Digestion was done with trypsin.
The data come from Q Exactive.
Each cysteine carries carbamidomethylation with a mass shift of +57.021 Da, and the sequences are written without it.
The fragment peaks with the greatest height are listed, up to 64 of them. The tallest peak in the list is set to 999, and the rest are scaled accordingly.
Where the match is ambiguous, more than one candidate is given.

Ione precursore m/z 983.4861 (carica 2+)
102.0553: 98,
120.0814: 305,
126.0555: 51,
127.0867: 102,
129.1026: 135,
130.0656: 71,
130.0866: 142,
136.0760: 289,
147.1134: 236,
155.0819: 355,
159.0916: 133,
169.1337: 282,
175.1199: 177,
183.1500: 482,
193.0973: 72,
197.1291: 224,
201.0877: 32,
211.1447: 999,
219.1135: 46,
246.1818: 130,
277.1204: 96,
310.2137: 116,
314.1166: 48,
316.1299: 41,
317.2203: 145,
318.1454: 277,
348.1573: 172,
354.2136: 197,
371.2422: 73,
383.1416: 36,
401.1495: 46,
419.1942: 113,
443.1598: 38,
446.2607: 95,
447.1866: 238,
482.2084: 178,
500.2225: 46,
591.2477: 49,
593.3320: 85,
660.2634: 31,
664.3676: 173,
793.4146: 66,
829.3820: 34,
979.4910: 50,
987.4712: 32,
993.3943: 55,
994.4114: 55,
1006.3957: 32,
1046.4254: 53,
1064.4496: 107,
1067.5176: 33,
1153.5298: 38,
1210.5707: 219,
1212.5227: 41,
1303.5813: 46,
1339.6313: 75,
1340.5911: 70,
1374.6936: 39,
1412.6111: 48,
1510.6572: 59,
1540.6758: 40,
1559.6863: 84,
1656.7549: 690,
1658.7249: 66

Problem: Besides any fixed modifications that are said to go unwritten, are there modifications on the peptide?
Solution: No modifications to list.

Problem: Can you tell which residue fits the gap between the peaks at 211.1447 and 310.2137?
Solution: With a residue mass of 99.0684, valine (V) matches the gap of 99.0690.

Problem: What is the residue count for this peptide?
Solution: 18 residues long.

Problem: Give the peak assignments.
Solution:
147.1134 y1 +K
246.1818 y2 +V
317.2203 y3 +A
446.2607 y4 +E
593.3320 y5 +F
664.3676 y6 +A
793.4146 y7 +E
979.4910 y8 +W
1210.5707 y11 +GSS
1339.6313 y12 +E
1559.6863 y14 +GY
1656.7549 y15 +P
211.1447 b2 +IP
310.2137 b3 +V
987.4712 b10
129.1026 y1-H2O
130.0866 y1-NH3
183.1500 a2
127.0867 PG-CO internal
155.0819 PG internal
169.1337 PV-CO internal
197.1291 PV internal
201.0877 EA internal
219.1135 AF internal
277.1204 FE internal
316.1299 WE internal
318.1454 PGY internal
348.1573 EAF internal
419.1942 AFEA internal
447.1866 PGYE internal
102.0553 E immonium
120.0814 F immonium
136.0760 Y immonium
159.0916 W immonium

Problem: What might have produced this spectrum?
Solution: IPVPGYEGSSWEAFEAVK (prob. 0.99)

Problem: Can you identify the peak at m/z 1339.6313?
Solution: Peak at m/z 1339.6313, assigned y12: the last 12 residues (EGSSWEAFEAVK), charge 1+.